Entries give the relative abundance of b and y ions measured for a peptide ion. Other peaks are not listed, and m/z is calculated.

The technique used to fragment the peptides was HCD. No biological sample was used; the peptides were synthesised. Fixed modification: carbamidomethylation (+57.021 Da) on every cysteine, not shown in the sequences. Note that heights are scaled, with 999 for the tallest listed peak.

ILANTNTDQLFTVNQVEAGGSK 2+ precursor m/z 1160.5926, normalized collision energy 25
147.1128; 33 "y1"
227.1754; 133 "b2"
234.1448; 67 "y2"
291.1663; 111 "y3"
298.2125; 55 "b3"
348.1878; 400 "y4"
412.2554; 100 "b4"
419.2249; 411 "y5"
513.3031; 122 "b5"
548.2675; 555 "y6"
627.3461; 89 "b6"
647.3359; 244 "y7"
728.3937; 67 "b7"
775.3945; 155 "y8"
843.4207; 144 "b8"
889.4374; 999 "y9"
954.9685; 33 "y18++"
971.4792; 133 "b9"
988.5058; 278 "y10"
1011.9900; 89 "y19++"
1047.5085; 155 "y20++"
1084.5634; 233 "b10"
1089.5535; 799 "y11"
1104.0505; 22 "y21++"
1231.6317; 133 "b11"
1236.6219; 699 "y12"
1332.6794; 44 "b12"
1349.7059; 244 "y13"
1431.7478; 67 "b13"
1477.7645; 133 "y14"
1545.7908; 22 "b14"
1592.7915; 144 "y15"
1673.8494; 33 "b15"
1693.8391; 111 "y16"
1772.9177; 33 "b16"
1807.8821; 100 "y17"
1901.9603; 22 "b17"
1908.9298; 44 "y18"
1972.9974; 11 "b18"

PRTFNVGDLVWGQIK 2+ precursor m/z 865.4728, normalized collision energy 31
147.1128; 270 "y1"
254.1611; 110 "b2"
260.1969; 400 "y2"
388.2554; 90 "y3"
444.2221; 120 "b8++"
445.2769; 480 "y4"
500.7642; 150 "b9++"
502.2773; 20 "b4"
550.2984; 50 "b10++"
616.3202; 70 "b5"
631.3562; 519 "y5"
643.3380; 110 "b11++"
671.8488; 130 "b12++"
715.3886; 120 "b6"
730.4246; 80 "y6"
735.8781; 180 "b13++"
772.4100; 50 "b7"
792.4201; 110 "b14++"
816.9465; 10 "y14++"
843.5087; 230 "y7"
887.4370; 679 "b8"
958.5356; 10 "y8"
1000.5211; 310 "b9"
1015.5571; 110 "y9"
1099.5895; 999 "b10"
1228.6685; 40 "y11"
1285.6688; 260 "b11"
1342.6902; 230 "b12"
1375.7368; 20 "y12"
1470.7488; 270 "b13"
1476.7845; 50 "y13"
1583.8329; 50 "b14"

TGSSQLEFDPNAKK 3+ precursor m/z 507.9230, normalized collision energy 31
147.1128; 100 "y1"
159.0764; 320 "b2"
246.1084; 80 "b3"
275.2078; 80 "y2"
279.1739; 490 "y5++"
333.1405; 20 "b4"
336.6874; 40 "y6++"
346.2449; 70 "y3"
410.2216; 80 "y7++"
460.2878; 70 "y4"
461.1991; 170 "b5"
474.7429; 40 "y8++"
531.2849; 90 "y9++"
557.3406; 999 "y5"
574.2831; 110 "b6"
595.3142; 50 "y10++"
638.8303; 130 "y11++"
672.3675; 210 "y6"
682.3463; 220 "y12++"
703.3257; 70 "b7"
710.8570; 260 "y13++"
819.4359; 380 "y7"
948.4785; 250 "y8"
965.4211; 10 "b9"
1061.5626; 120 "y9"

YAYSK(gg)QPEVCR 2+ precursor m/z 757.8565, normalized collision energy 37
175.1190; 130 "y1"
235.1077; 160 "b2"
335.1496; 100 "y2"
434.2180; 170 "y3"
660.3134; 999 "y5"
788.3719; 270 "y6"
1030.5099; 150 "y7"
1117.5419; 260 "y8"
1280.6052; 160 "y9"

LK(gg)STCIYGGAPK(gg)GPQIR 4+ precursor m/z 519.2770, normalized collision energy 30
175.1190; 30 "y1"
257.1608; 20 "y4++"
288.2030; 20 "y2"
352.6734; 20 "b5++"
356.2292; 30 "b2"
406.7405; 20 "y6++"
455.2669; 999 "y7++"
490.7854; 120 "y8++"
513.3143; 70 "y4"
519.2961; 80 "y9++"
544.3090; 30 "b4"
547.8069; 130 "y10++"
570.3358; 230 "y5"
583.2872; 10 "b10++"
629.3386; 120 "y11++"
704.3396; 260 "b5"
812.4737; 40 "y6"
817.4236; 140 "b6"
909.5265; 200 "y7"
1094.6066; 10 "y10"

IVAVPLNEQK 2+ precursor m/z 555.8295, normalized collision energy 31
213.1598; 400 "b2"
275.1714; 30 "y2"
284.1969; 470 "b3"
364.7005; 90 "y6++"
383.2653; 30 "b4"
404.2140; 30 "y3"
518.2569; 80 "y4"
631.3409; 30 "y5"
728.3937; 999 "y6"
827.4622; 110 "y7"
898.4993; 430 "y8"
997.5677; 40 "y9"

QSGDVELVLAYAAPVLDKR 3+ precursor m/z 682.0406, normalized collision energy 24
175.1190; 81 "y1"
216.0979; 135 "b2"
303.2139; 257 "y2"
364.2267; 175 "y6++"
388.1463; 27 "b4"
399.7452; 95 "y7++"
418.2408; 27 "y3"
435.2638; 67 "y8++"
487.2147; 27 "b5"
516.7955; 189 "y9++"
552.3140; 230 "y10++"
608.8561; 391 "y11++"
616.2573; 27 "b6"
658.3903; 432 "y12++"
714.9323; 635 "y13++"
727.4461; 648 "y6"
729.3414; 27 "b7"
779.4536; 999 "y14++"
798.4832; 310 "y7"
828.4098; 175 "b8"
828.9878; 297 "y15++"
869.5203; 283 "y8"
915.0120; 324 "y17++"
941.4938; 54 "b9"
958.5280; 175 "y18++"
1012.5309; 122 "b10"
1032.5836; 243 "y9"
1103.6207; 162 "y10"
1216.7048; 67 "y11"

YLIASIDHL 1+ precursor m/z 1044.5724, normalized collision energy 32
269.1608; 999 "y2"
277.1547; 909 "b2"
384.1878; 869 "y3"
390.2387; 410 "b3"
461.2758; 150 "b4"
497.2718; 330 "y4"
548.3079; 140 "b5"
584.3038; 589 "y5"
655.3409; 480 "y6"
768.4250; 330 "y7"
776.4189; 210 "b7"
913.4778; 609 "b8"

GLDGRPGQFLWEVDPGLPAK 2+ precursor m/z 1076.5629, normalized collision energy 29
147.1128; 80 "y1"
218.1499; 20 "y2"
315.2027; 679 "y3"
428.2867; 30 "y4"
485.3082; 10 "y5"
499.2623; 50 "b5"
582.3610; 999 "y6"
678.8384; 20 "b12++"
697.3879; 40 "y7"
781.3951; 20 "b8"
785.8860; 20 "b14++"
796.4564; 20 "y8"
862.9232; 40 "b16++"
919.4652; 30 "b17++"
925.4989; 10 "y9"
928.4636; 20 "b9"
933.9967; 160 "y17++"
1041.5476; 40 "b10"
1227.6270; 40 "b11"
1356.6696; 60 "b12"
1455.7379; 60 "b13"
1570.7649; 779 "b14"
1653.8635; 20 "y15"
1724.8391; 20 "b16"
1837.9232; 150 "b17"